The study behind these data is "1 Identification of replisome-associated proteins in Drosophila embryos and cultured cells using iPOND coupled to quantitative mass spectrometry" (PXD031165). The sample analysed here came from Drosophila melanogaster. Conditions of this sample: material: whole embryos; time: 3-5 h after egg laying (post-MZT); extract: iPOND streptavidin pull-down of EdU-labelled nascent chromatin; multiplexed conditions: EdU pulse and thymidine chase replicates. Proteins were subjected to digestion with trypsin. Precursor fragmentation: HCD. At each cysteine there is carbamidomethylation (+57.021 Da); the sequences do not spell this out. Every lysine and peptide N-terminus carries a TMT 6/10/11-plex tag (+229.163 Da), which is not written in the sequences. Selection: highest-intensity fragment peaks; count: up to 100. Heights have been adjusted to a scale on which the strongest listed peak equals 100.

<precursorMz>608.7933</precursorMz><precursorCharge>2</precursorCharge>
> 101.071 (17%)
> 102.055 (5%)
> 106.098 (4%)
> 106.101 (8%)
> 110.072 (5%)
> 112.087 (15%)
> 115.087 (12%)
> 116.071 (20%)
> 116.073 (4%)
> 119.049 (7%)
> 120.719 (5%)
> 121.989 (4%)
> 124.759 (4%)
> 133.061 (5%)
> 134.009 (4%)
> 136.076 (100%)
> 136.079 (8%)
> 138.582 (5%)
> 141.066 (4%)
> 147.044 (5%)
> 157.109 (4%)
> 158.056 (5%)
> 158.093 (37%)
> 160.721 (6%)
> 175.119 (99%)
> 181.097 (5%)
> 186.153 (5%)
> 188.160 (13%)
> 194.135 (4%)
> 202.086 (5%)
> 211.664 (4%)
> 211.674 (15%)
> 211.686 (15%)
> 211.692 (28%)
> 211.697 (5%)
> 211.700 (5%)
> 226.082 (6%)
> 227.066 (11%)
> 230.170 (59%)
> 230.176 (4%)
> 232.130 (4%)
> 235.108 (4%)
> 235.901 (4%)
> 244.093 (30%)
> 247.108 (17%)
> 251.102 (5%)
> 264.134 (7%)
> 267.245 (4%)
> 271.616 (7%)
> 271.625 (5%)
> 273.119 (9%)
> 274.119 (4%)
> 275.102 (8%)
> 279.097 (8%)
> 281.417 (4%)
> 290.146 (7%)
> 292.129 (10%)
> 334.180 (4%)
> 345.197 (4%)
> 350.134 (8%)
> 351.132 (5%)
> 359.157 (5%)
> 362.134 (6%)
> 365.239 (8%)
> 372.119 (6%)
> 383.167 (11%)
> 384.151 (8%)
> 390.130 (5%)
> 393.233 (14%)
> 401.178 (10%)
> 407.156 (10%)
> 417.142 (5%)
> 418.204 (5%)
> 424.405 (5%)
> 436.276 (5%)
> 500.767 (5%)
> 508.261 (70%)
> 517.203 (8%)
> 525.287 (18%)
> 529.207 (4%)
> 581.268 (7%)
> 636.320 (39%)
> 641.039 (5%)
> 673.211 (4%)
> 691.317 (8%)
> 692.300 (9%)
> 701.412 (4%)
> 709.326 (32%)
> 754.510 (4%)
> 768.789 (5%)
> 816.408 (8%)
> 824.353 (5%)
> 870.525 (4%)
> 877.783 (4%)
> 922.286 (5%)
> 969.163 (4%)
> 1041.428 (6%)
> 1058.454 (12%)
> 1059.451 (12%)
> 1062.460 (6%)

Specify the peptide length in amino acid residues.
It has 7 residues.

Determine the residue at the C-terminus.
R = arginine.

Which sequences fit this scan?
YDQYQDR - 99%

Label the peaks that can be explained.
101.07: immonium Q
112.09: immonium R-NH3
136.08: immonium Y
157.11: y1-H2O
158.09: y1-NH3
175.12: y1
230.17: cleaved tag
244.09: internal-DQ
264.13: internal-QY-CO
273.12: y2-NH3
290.15: y2
292.13: internal-QY
365.24: a1
393.23: b1
401.18: y3-NH3
407.16: internal-DQY
418.20: y3
508.26: b2
581.27: y4
636.32: b3
691.32: y5-H2O
692.30: y5-NH3
709.33: y5
824.35: y6

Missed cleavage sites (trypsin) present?
The peptide contains none.

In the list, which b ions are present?
b1, b2 and b3.